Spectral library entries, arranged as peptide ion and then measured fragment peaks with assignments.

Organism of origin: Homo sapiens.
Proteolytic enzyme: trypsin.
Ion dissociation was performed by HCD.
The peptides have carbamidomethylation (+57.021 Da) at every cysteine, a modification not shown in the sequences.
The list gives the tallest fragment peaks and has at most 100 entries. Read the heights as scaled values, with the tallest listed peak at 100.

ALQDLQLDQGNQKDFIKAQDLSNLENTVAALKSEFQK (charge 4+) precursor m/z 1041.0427
mz 120.081 intens 10 imm. F
mz 129.102 intens 18 y1-H2O
mz 136.076 intens 8
mz 147.113 intens 18 y1
mz 157.133 intens 57 a2
mz 185.129 intens 21 b2
mz 216.098 intens 11 int(NT)
mz 226.083 intens 10
mz 240.134 intens 10
mz 242.150 intens 19 int(LQ)
mz 244.093 intens 52 int(QD)
mz 258.145 intens 9 y2-NH3
mz 313.187 intens 17 b3
mz 315.130 intens 6 int(AQD)
mz 340.151 intens 12
mz 341.182 intens 8
mz 357.176 intens 36 int(LQD)
mz 411.714 intens 9
mz 412.219 intens 20
mz 422.240 intens 19 y3
mz 428.214 intens 36 b4
mz 468.210 intens 12
mz 470.262 intens 9 int(LQDL)
mz 485.235 intens 9 int(QDLQ)
mz 488.774 intens 7
mz 498.255 intens 9
mz 501.265 intens 24
mz 511.288 intens 9 y9²⁺
mz 513.302 intens 10 a5
mz 541.297 intens 26 b5
mz 558.328 intens 7
mz 560.823 intens 15 y10²⁺
mz 572.306 intens 15
mz 580.763 intens 17
mz 638.314 intens 31 y5
mz 747.399 intens 6
mz 757.382 intens 7 b20³⁺
mz 766.413 intens 35 y6
mz 782.442 intens 12 b7
mz 803.406 intens 10
mz 870.467 intens 10
mz 875.465 intens 14
mz 879.496 intens 19 y7
mz 888.820 intens 10
mz 889.960 intens 7 y16²⁺
mz 907.251 intens 6
mz 913.379 intens 6
mz 916.210 intens 7
mz 950.533 intens 36 y8
mz 961.980 intens 7
mz 990.384 intens 9
mz 991.466 intens 6
mz 1004.033 intens 14 y18²⁺
mz 1018.495 intens 7
mz 1021.566 intens 100 y9
mz 1025.536 intens 6 b9
mz 1055.570 intens 29
mz 1063.534 intens 6
mz 1079.558 intens 12
mz 1120.635 intens 25 y10
mz 1121.653 intens 13
mz 1127.916 intens 6
mz 1144.076 intens 9
mz 1159.594 intens 10
mz 1168.130 intens 9
mz 1183.616 intens 13 b21-NH3²⁺
mz 1192.612 intens 12
mz 1202.960 intens 8
mz 1221.683 intens 15 y11
mz 1226.317 intens 9
mz 1227.147 intens 22
mz 1233.976 intens 6
mz 1241.648 intens 9
mz 1271.613 intens 13
mz 1276.686 intens 21
mz 1283.666 intens 13 y34³⁺
mz 1285.530 intens 6
mz 1293.168 intens 12
mz 1312.203 intens 14
mz 1323.603 intens 11
mz 1329.652 intens 38
mz 1335.720 intens 23 y12
mz 1356.196 intens 7
mz 1371.665 intens 12
mz 1374.714 intens 10
mz 1418.680 intens 12
mz 1428.909 intens 9
mz 1441.688 intens 6
mz 1448.772 intens 10
mz 1464.780 intens 13 y13
mz 1515.447 intens 9
mz 1544.592 intens 7
mz 1564.067 intens 6
mz 1569.838 intens 14
mz 1588.803 intens 9
mz 1638.318 intens 7
mz 1638.880 intens 7
mz 1643.380 intens 7
mz 1650.753 intens 6
mz 1805.096 intens 9
Confidence in the match: secure